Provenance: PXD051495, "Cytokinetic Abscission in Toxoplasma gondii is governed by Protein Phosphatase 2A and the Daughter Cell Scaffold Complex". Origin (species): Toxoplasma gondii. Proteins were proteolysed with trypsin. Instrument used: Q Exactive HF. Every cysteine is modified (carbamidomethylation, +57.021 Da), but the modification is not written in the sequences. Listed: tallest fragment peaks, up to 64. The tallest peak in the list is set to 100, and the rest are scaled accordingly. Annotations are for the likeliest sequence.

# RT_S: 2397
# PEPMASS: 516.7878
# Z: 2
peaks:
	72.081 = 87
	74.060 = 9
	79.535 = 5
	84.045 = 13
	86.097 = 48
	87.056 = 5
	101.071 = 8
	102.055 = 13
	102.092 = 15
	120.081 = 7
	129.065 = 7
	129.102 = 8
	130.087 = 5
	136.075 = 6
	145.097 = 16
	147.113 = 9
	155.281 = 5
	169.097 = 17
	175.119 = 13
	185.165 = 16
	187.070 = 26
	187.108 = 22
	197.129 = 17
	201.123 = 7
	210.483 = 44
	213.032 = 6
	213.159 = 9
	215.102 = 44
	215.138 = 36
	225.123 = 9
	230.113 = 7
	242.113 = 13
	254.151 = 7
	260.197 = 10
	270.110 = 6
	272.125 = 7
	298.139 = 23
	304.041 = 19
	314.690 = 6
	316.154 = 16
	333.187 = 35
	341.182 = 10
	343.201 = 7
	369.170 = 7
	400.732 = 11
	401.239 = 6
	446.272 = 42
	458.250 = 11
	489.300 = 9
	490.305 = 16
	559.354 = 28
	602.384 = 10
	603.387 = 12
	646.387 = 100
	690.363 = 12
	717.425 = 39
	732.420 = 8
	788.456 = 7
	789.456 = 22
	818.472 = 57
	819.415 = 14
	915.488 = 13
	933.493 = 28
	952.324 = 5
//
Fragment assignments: {"y1 +R": 175.119, "y3 +GT": 333.187, "y4 +L": 446.272, "y5 +L": 559.354, "y6 +S": 646.387, "y7 +A": 717.425, "y8 +T": 818.472, "y9 +D": 933.493, "b2 +VD": 215.102, "b3 +T": 316.154, "y6-H2O^2": 314.690, "y8-H2O^2": 400.732, "y9-H2O": 915.488, "y9-H2O^2": 458.250, "b3-H2O": 298.139, "a2": 187.108, "internal-SL": 201.123, "V immonium": 72.081, "T immonium": 74.060, "L/I immonium": 86.097}
First choice: VDTASLLGTR 99%
Modifications: none
Elemental formula: C43H77N13O16
Theoretical neutral mass: 1031.5611 Da
Precursor mass error: -0.1 ppm
Explained intensity: 55%
Protein match: Transmembrane protein (TGRH88_023560, A0A7J6KA14)
Protein positions: 173-182
Neutral mass: 1031.561 Da